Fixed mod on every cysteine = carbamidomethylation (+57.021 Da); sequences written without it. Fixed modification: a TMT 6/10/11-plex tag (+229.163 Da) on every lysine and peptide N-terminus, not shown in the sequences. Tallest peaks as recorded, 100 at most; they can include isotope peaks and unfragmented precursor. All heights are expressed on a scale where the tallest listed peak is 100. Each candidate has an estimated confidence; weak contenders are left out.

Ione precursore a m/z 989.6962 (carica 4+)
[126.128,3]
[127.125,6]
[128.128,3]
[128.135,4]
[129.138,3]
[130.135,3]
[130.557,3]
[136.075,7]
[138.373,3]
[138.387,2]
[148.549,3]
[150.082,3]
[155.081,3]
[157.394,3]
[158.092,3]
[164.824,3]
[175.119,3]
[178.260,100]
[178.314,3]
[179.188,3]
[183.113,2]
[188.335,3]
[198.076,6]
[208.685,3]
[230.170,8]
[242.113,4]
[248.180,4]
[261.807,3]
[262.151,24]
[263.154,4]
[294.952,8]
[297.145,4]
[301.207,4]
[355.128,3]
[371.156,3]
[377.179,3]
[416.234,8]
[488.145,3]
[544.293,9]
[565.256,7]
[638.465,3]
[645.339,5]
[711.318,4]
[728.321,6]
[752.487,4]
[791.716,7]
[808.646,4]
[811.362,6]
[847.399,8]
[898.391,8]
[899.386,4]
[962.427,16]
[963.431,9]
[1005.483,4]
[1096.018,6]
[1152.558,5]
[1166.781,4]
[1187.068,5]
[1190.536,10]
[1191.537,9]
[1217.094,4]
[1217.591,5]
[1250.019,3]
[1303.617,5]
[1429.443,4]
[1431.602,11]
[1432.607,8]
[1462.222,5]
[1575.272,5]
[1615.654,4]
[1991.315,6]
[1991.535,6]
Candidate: ADGATSDDLDLHDDRLSYLSAPGSEYSM[Oxidation]YSTDSR
Est. probability: 0.90
Formula: C162[13C]4H252N43[15N]O66S
Precursor mass error: +0.4 ppm
Matched intensity: 46%
Backbone bonds with an ion: 13 of 33
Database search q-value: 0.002
Protein match: Zona occludens protein 1 (Tjp1, A0A9J7JLA0)
Measured neutral mass: 3954.756 Da
Residues whose order the peaks leave open: G3-A4, S6-D7, L9-D10, H12-M28, S30-T31
Matched peaks:
ion	m/z
y_2	262.151
b_8	962.427
y_13-64	1431.602
b_10	1190.536
b_10 13C	1191.537
b_4	544.293
b_8 13C	963.431
y_13-64 13C	1432.607
b_2	416.234
tag ion	230.170
y_8-64	898.391
b_7	847.399
y_5	565.256
imm Y	136.075
y_7-64	811.362
reporter ion	127.125
y_6	728.321
b_11	1303.617
b_5	645.339
b_1	301.207
reporter ion	128.135
int(PGS)	242.113
y_8-64 13C	899.386
y_2 13C	263.154
reporter ion	128.128
int(PGSE)	371.156
y_3	377.179
reporter ion	126.128
reporter ion	130.135
reporter ion	129.138
y_1-17	158.092
y_1	175.119

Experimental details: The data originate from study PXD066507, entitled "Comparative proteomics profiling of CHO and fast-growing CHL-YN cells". The biological source of the sample is Cricetulus griseus. The sample: tmt channels: CHO-K1-IgG cells, CHL-YN-IgG cells, lung tissue (triplicates); fraction: 23. Protein cleavage by trypsin. Tandem mass spectra were obtained on Orbitrap Fusion Lumos by means of HCD fragmentation.